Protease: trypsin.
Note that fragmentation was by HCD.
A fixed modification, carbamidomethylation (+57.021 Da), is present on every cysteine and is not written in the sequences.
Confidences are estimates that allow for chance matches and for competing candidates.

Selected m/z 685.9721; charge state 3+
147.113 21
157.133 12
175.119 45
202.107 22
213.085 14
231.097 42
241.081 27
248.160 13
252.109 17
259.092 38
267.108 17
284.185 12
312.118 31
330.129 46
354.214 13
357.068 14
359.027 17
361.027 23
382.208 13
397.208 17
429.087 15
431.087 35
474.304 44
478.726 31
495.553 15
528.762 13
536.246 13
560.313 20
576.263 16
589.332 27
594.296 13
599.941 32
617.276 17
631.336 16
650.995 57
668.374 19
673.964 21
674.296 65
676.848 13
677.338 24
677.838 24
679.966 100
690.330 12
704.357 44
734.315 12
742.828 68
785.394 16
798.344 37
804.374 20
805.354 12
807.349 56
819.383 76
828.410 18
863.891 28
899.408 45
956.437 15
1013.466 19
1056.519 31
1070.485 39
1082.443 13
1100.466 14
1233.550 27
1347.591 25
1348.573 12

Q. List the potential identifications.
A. EEAIEHNYGGHDDDLSVR - near certain

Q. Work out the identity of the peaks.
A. 679.966 is p-H2O³⁺ | 819.383 is y7 | 742.828 is y13²⁺ | 674.296 is y12²⁺ | 807.349 is y14²⁺ | 330.129 is b3 | 175.119 is y1 | 899.408 is y16²⁺ | 474.304 is y4 | 704.357 is y6 | 231.097 is a2 | 1070.485 is y10 | 259.092 is b2 | 798.344 is y14-H2O²⁺ | 599.941 is y16³⁺ | 312.118 is b3-H2O | 478.726 is y8²⁺ | 863.891 is y15²⁺ | 589.332 is y5 | 1233.550 is y11 | 241.081 is b2-H2O | 1347.591 is y12 | 1013.466 is y9 | 617.276 is y11²⁺ | 267.108 is internal-EH | 252.109 is internal-HN | 576.263 is y15³⁺ | 956.437 is y8 | 1100.466 is b10 | 805.354 is b7-H2O | 734.315 is y13-NH3²⁺